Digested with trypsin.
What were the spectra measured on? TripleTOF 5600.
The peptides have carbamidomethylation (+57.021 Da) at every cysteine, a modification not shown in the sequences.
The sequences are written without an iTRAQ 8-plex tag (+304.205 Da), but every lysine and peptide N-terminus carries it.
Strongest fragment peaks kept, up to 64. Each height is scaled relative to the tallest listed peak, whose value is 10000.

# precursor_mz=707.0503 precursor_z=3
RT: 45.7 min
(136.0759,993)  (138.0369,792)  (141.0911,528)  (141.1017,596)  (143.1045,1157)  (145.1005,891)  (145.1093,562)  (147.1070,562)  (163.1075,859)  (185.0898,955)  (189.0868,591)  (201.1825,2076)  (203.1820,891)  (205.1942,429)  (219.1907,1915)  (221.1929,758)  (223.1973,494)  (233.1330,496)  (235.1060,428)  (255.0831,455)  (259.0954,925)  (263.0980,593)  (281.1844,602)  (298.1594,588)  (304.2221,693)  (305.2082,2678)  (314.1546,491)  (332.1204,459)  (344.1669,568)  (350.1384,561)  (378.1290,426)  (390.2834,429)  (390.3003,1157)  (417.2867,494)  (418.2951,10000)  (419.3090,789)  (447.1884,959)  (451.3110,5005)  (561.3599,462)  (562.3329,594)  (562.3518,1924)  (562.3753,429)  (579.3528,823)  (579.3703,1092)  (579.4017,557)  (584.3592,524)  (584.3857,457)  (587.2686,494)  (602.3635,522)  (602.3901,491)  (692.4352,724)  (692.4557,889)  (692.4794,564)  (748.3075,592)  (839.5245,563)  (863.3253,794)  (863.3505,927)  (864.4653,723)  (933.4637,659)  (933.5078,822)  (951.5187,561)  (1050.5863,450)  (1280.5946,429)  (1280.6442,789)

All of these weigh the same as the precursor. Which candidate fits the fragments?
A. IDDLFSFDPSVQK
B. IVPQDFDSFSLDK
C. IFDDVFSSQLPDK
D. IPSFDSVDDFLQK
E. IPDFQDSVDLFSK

D.

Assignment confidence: confident, 99%
Fragment matches: 378.1290 int. DDF, 390.3003 a1, 418.2951 b1, 447.1884 int. PSFD, 451.3110 y1, 561.3599 y2-H2O, 562.3518 y2-NH3, 579.3703 y2, 602.3901 b3, 692.4557 y3, 839.5245 y4, 864.4653 b5, 933.5078 b6-H2O, 951.5187 b6, 1050.5863 b7, 1280.6442 b9